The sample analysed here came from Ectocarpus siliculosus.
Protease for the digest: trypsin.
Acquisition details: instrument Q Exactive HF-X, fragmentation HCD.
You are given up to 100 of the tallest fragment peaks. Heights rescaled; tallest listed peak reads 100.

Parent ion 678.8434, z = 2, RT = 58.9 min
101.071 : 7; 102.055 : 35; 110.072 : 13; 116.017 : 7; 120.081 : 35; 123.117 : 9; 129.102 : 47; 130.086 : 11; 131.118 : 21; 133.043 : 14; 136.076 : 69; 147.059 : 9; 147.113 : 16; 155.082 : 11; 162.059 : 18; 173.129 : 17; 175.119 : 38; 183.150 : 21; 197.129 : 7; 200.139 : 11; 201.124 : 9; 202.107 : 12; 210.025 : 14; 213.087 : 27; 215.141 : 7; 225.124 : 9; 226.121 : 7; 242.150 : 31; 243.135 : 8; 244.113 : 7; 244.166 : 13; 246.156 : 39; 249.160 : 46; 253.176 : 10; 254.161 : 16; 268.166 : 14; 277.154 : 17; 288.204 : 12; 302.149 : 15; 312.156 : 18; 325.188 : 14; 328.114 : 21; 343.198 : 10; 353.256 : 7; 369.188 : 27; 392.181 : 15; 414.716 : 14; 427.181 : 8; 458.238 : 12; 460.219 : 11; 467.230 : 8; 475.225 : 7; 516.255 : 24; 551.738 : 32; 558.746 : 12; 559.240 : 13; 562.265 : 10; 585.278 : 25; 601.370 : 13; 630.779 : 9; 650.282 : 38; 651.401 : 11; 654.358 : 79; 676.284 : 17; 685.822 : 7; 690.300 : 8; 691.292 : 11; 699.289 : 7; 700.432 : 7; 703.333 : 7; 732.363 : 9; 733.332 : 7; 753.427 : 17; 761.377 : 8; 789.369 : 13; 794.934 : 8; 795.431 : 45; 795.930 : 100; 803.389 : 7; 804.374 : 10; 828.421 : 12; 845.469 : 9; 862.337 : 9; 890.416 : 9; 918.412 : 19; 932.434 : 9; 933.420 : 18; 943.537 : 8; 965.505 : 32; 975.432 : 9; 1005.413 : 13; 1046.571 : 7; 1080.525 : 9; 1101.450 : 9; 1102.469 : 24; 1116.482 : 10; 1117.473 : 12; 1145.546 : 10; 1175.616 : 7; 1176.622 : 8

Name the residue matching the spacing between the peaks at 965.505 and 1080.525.
The two peaks differ by 115.020; this matches aspartate (D), residue mass 115.027.

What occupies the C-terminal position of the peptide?
R = arginine.

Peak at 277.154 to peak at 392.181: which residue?
The two peaks differ by 115.027; this matches aspartate (D), residue mass 115.027.

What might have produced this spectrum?
YLDPDVPVPDAR - 99%

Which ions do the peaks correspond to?
136.076  imm(Y)
175.119  y(1)
246.156  y(2)
249.160  a(2)
277.154  b(2)
312.156  int PDV
328.114  int DPD
392.181  b(3)
427.181  int DPDV
458.238  y(4)
654.358  y(6)
703.333  b(6)
753.427  y(7)
965.505  y(9)
1080.525  y(10)
1175.616  y(11)-H2O
1176.622  y(11)-H2O iso1

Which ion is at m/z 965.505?
The annotation at m/z 965.505 is y(9), which stands for the last 9 residues (PDVPVPDAR), charge 1+.

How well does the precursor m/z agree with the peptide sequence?
The error is +0.1 ppm, given a calculated m/z of 678.8433.

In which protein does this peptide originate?
NADP-dependent oxidoreductase domain-containing protein (Esi_0000_0021, D8LAT8), residues 272 to 283.